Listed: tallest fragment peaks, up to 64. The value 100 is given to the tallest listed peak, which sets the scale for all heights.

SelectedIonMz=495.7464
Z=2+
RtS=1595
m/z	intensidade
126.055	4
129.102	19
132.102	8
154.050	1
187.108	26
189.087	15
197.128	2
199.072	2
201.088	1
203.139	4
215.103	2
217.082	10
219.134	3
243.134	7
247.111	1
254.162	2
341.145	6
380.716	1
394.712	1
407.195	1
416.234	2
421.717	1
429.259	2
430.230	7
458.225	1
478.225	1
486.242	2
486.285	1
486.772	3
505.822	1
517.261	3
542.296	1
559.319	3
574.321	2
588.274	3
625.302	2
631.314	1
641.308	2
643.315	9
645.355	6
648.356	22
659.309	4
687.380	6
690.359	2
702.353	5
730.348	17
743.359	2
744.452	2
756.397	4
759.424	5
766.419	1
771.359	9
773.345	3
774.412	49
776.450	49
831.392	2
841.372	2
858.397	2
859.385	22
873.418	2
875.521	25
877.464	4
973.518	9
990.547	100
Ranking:
  SESQRAAEL [99%]
PTMs: none
Formula: C39H67N13O17
Explained intensity: 31%
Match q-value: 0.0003
Protein match: BAR/IMD domain-containing adapter protein 2-like 2 (BAIAP2L2, Q6UXY1)
Species: Homo sapiens
Measured neutral mass: 989.478 Da
Residues the ladder does not order: S1-E2
What each peak is: y(7) 774.41, b(8) 859.39, b(7) 730.35, a(2) 189.09, b(2) 217.08, y(1) 132.10, y(2)-H2O 243.13, y(6) 687.38, a(7) 702.35, y(7)-H2O 756.40, b(6) 659.31, b(5) 588.27, y(5) 559.32, b(2)-H2O 199.07, a(8) 831.39, a(6) 631.31, y(5)-NH3 542.30

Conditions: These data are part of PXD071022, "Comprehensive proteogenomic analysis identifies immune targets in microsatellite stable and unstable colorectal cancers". This sample is of Homo sapiens origin. Recorded for this sample: material: primary tumor tissue (large intestine); clinical group: colorectal adenocarcinoma; extract: HLA class I peptides (W6/32 immunoprecipitation). Protease treatment was omitted before the peptides were measured. Data were collected on Orbitrap Ascend.